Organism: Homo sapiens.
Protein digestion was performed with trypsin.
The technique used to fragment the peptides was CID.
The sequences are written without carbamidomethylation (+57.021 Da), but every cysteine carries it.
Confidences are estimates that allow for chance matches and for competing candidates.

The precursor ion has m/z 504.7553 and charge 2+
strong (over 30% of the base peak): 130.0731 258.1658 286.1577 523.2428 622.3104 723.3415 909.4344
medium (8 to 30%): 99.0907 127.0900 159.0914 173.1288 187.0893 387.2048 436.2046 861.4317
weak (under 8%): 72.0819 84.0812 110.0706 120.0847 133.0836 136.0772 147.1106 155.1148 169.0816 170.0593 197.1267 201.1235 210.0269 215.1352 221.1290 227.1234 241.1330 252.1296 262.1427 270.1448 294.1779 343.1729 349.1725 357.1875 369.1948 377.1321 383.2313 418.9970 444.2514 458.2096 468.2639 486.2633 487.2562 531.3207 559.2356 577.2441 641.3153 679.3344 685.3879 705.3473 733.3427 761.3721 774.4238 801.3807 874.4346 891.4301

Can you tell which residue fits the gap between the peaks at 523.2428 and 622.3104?
The distance between the peaks is 99.0676, which fits the residue mass of valine (V), 99.0684.

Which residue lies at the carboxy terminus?
Lysine (K).

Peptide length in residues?
9 amino acid residues.

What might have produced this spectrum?
- VWTVSSSDK 99%

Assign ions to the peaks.
imm(V): 72.0819
imm(K-NH3): 84.0812
y_1+: 147.1106
imm(W): 159.0914
internal TV-CO: 173.1288
internal TV: 201.1235
y_2+: 262.1427
b_2+: 286.1577
y_3+: 349.1725
b_3-H2O+: 369.1948
internal SSSD: 377.1321
b_3+: 387.2048
y_4+: 436.2046
b_4-H2O+: 468.2639
b_4+: 486.2633
y_5+: 523.2428
y_6+: 622.3104
y_7-H2O+: 705.3473
y_7+: 723.3415
y_8-H2O+: 891.4301
y_8+: 909.4344

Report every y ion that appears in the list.
y1, y2, y3, y4, y5, y6, y7 and y8.

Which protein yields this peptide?
Ankyrin repeat domain-containing protein 55 (ANKRD55, Q3KP44), residues 506 to 514.